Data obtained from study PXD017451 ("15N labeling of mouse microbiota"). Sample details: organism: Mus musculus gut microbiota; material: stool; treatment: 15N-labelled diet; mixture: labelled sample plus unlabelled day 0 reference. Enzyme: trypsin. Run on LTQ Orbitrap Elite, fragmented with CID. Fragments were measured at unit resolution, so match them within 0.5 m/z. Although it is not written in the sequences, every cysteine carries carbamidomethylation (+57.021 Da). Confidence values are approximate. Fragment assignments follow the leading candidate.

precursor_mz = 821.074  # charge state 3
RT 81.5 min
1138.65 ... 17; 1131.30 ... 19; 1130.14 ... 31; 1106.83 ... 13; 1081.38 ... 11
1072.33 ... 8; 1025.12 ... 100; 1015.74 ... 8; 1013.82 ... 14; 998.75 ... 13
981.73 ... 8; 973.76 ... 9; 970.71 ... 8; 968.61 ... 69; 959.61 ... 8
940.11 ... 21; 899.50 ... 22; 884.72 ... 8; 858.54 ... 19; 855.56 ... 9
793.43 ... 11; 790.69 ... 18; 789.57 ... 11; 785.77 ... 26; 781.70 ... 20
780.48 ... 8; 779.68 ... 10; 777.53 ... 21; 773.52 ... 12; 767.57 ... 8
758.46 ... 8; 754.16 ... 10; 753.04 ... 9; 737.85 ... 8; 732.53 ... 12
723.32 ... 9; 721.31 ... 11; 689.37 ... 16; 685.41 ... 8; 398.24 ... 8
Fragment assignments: 685.41 is y5, 732.53 is b13++, 858.54 is y14++, 899.50 is y7, 940.11 is y15++, 959.61 is y16-H2O++, 968.61 is y16++, 970.71 is b17++, 998.75 is y8, 1025.12 is y17++, 1081.38 is y18++, 1138.65 is y19++
Peptide: GQNILGYRPYADDVVDYFVQ[Deamidated]K
Assignment confidence: high
Mods: deamidation on Q20
Cleavages seen: 10 of 20
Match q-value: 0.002
Precursor neutral mass: 2460.200 Da
Order not fixed by the main ion series: G1-Q2, R8-D13, V15-D16, F18-K21